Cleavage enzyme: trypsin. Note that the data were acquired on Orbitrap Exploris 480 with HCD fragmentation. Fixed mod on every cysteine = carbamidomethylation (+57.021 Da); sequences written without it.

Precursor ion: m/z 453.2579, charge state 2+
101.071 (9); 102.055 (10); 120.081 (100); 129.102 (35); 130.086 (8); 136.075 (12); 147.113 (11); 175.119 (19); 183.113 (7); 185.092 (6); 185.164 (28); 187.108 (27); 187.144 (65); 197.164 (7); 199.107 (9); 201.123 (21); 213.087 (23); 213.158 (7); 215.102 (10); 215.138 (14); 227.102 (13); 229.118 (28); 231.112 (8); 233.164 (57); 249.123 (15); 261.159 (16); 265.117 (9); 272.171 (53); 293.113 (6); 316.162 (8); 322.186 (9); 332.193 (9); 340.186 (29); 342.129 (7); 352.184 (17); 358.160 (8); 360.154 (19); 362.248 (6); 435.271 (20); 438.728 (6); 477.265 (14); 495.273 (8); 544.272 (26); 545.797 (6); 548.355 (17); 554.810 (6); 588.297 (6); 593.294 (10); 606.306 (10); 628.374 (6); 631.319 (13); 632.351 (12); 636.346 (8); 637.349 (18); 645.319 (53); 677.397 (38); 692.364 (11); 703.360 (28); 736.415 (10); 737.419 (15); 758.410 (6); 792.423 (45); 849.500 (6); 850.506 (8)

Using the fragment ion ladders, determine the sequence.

With m/z 453.2579 and charge 2+, the precursor has a neutral mass of 904.501 Da.

From the C-terminus, the y series, with water plus one proton (19.018) as its origin:
y1 175.119: +156.101 = R
y2 322.186: +147.067 = F
y3 435.271: +113.085 = L/I
y4 548.355: +113.084 = L/I
y5 677.397: +129.042 = E
y6 792.423: +115.026 = D
Delta mass, final y ion to intact peptide (MH+): 113.09 = L/I

From the N-terminus, the b series, with one proton (1.007) as its origin:
b2 229.118: +228.111 = tentatively D + L/I, or E + V, or M + P, order unknown
b3 358.160: +129.042 = E

The matching peptide is LDEIIFR; 904.502 Da is its calculated mass. The steps do not tell L from I, so the letters chosen there are not shown by the ladders.

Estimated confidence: 0.98
Fragment assignments:
102.055 imm. E
120.081 imm. F
175.119 y1
201.123 a2
229.118 b2
322.186 y2
358.160 b3
435.271 y3
548.355 y4
677.397 y5
792.423 y6